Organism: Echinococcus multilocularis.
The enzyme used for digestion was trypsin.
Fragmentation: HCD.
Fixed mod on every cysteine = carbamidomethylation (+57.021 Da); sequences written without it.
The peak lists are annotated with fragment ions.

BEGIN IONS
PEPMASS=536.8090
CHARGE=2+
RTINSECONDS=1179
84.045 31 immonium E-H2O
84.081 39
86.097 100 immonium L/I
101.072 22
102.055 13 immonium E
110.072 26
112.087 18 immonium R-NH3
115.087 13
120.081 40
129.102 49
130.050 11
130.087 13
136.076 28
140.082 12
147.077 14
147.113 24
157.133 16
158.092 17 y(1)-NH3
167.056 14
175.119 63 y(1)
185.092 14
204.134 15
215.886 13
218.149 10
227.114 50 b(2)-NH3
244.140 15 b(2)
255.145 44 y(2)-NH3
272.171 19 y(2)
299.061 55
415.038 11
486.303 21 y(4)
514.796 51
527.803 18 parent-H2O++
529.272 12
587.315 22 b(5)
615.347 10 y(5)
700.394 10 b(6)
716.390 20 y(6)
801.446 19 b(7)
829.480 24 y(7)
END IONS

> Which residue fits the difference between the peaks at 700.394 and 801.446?
They sit 101.052 apart, and that matches threonine (T) (residue mass 101.048).

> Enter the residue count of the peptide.
Length: 9 residues.

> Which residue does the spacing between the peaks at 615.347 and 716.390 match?
Between the peaks lies a gap of 101.043, matching threonine (T), for which the residue mass is 101.048.

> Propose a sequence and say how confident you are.
SRLTELTPR
Estimated probability: 0.99

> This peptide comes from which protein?
Expressed conserved protein (EmuJ_000756700, A0A068YCT4), residues 404 to 412.

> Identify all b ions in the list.
b2, b5, b6 and b7.

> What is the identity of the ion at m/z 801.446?
You are looking at b(7) at m/z 801.446, which corresponds to the first 7 residues (SRLTELT), charge 1+.

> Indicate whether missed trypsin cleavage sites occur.
No cut occurred after R2, so the count is 1.